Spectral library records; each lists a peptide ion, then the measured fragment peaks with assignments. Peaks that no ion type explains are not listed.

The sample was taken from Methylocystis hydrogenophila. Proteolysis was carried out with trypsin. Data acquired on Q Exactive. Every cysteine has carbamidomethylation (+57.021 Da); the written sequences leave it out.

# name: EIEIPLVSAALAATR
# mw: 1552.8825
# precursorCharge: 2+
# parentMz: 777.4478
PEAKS
(175.119,2) <y1>|(183.149,5) <internal-IP-CO>
(211.144,7) <internal-IP>|(215.139,18) <a2>
(225.123,14) <b2-H2O>|(243.134,17) <b2>
(310.213,3) <internal-PLV>|(344.182,1) <a3>
(347.204,1) <y3>|(354.166,14) <b3-H2O>
(372.176,38) <b3>|(418.241,2) <y4>
(457.265,2) <a4>|(467.251,2) <b4-H2O>
(485.262,2) <b4>|(531.326,2) <y5>
(535.322,8) <y11++>|(591.863,1) <y12++>
(602.363,3) <y6>|(673.399,3) <y7>
(760.430,15) <y8>|(859.499,9) <y9>
(972.586,4) <y10>|(1069.636,100) <y11>
(1182.721,4) <y12>|(1311.761,4) <y13>
Probability correct: 99%

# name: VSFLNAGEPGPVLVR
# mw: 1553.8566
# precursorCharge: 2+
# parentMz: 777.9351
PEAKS
(120.081,33) <immonium F>|(158.093,1) <y1-NH3>
(159.113,2) <a2>|(169.097,2) <b2-H2O>
(175.119,6) <y1>|(186.087,4) <internal-NA>
(187.108,3) <b2>|(207.113,2) <internal-SF-CO>
(228.134,3) <internal-LN>|(233.165,6) <internal-FL-CO>
(235.108,4) <internal-SF>|(243.109,1) <internal-NAG>
(261.160,4) <internal-FL>|(274.187,3) <y2>
(299.172,2) <internal-LNA>|(316.166,30) <b3-H2O>
(330.180,1) <internal-SFL-H2O>|(334.176,13) <b3>
(348.191,3) <internal-SFL>|(351.203,1) <internal-PGPV>
(369.237,1) <y7++>|(372.151,3) <internal-NAGE>
(375.203,4) <internal-FLN>|(387.272,4) <y3>
(419.266,4) <a4>|(447.260,3) <b4>
(462.235,2) <internal-SFLN>|(464.286,1) <internal-PGPVL>
(544.278,6) <b5-NH3>|(561.306,2) <b5>
(563.354,1) <internal-PGPVLV>|(583.393,3) <y5>
(614.326,1) <b6-H2O>|(615.314,3) <b6-NH3>
(632.339,4) <b6>|(640.412,3) <y6>
(672.341,1) <b7-NH3>|(720.447,3) <y7-NH3>
(737.466,100) <y7>|(769.428,1) <precursor-NH3++>
(801.379,3) <b8-NH3>|(818.406,2) <b8>
(866.509,8) <y8>|(905.520,1) <y9-H2O>
(923.530,52) <y9>|(994.568,27) <y10>
(1091.586,4) <y11-NH3>|(1108.611,39) <y11>
(1204.672,1) <y12-NH3>|(1221.697,9) <y12>
(1368.758,2) <y13>
Probability correct: 99%